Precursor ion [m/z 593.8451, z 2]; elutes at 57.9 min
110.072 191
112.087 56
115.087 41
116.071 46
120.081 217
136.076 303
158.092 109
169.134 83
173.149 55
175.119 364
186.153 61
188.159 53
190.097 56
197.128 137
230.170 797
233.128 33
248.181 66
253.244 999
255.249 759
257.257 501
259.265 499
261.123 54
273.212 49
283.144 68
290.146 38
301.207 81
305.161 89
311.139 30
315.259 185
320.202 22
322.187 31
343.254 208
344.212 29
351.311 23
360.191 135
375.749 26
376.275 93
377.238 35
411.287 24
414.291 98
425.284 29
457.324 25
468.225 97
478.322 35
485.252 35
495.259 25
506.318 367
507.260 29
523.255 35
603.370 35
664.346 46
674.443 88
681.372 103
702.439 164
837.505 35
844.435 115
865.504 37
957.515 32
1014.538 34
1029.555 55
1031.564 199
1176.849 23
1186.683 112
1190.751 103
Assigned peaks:
* 112.087 = R-NH3 immonium
* 120.081 = F immonium
* 136.076 = Y immonium
* 158.092 = y1-NH3
* 175.119 = y1
* 230.170 = whole tag
* 305.161 = y2-NH3
* 315.259 = a1
* 322.187 = y2
* 343.254 = b1
* 360.191 = int(YPV)
* 468.225 = y3-NH3
* 478.322 = a2
* 485.252 = y3
* 506.318 = b2
* 507.260 = int(PVYF)
* 523.255 = int(YPVY)
* 603.370 = b3
* 664.346 = y5-NH3
* 674.443 = a4
* 681.372 = y5
* 702.439 = b4
* 837.505 = a5
* 844.435 = y6
* 865.504 = b5
* 1186.683 = parent
ID: (tmt)-IYPVYFR, 0.99
Formula: C57[13C]4H88N11[15N]O12
Theoretical neutral mass: 1185.6749 Da
Bonds covered: 6 of 6
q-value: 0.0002

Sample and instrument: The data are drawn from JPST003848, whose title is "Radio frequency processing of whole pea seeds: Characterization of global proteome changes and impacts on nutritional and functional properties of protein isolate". Sample from Lathyrus oleraceus subsp. oleraceus. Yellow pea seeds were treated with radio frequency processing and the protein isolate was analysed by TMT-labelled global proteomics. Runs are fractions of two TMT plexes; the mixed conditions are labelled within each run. The sample: material: seed protein isolate. Enzymatic digestion was performed using trypsin. Note that the instrument was Q Exactive.